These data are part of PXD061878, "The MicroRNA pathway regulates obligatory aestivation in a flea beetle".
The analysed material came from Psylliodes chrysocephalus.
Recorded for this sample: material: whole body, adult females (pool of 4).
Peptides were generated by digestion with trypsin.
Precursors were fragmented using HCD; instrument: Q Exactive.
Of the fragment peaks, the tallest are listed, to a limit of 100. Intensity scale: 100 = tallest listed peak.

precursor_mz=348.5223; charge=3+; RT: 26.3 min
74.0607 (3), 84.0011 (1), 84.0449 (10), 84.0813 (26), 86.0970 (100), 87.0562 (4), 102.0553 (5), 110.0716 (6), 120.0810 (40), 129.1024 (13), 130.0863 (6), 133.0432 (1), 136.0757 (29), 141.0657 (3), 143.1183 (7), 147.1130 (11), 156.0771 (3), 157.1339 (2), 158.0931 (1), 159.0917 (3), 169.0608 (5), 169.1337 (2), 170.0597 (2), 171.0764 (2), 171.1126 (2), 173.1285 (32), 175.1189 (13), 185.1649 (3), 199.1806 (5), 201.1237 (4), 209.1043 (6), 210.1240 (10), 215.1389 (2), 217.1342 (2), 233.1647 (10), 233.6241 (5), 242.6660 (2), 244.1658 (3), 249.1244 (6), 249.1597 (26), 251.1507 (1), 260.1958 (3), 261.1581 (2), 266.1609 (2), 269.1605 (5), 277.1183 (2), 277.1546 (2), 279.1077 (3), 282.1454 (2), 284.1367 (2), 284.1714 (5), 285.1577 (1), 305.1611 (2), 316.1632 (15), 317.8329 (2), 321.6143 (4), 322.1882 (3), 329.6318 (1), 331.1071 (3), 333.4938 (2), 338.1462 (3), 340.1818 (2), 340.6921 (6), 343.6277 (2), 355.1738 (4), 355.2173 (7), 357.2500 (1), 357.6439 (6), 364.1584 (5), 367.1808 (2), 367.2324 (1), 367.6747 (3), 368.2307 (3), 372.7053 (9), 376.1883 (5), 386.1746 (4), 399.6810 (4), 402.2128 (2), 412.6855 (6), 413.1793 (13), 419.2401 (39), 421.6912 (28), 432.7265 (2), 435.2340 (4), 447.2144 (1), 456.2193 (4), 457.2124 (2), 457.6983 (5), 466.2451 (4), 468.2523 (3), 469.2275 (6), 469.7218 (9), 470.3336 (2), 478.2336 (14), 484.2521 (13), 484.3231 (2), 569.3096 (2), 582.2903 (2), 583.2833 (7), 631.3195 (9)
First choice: EGLLFEAHK
Confidence: 95%
Chemical formula: C48H74N12O14
Calculated monoisotopic mass: 1042.5447 Da
Error: +0.3 ppm
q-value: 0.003
Protein match: Carboxylesterase type B domain-containing protein (PSYICH_LOCUS13980, A0A9P0D7M9)
Residues: 342-350
Observed mass: 1042.545 Da
Annotation: y1++ 74.06, immonium E-H2O 84.04, immonium K-NH3 84.08, immonium L/I 86.10, a1 102.06, immonium H 110.07, immonium F 120.08, y1-H2O 129.10, y1-NH3 130.09, y1 147.11, b2-H2O 169.06, y4-H2O++ 233.62, y2-H2O 266.16, b3-H2O 282.15, y2 284.17, y5++ 316.16, int. EAH 338.15, y6++ 372.71, y4-H2O 466.25, y4 484.25, y5 631.32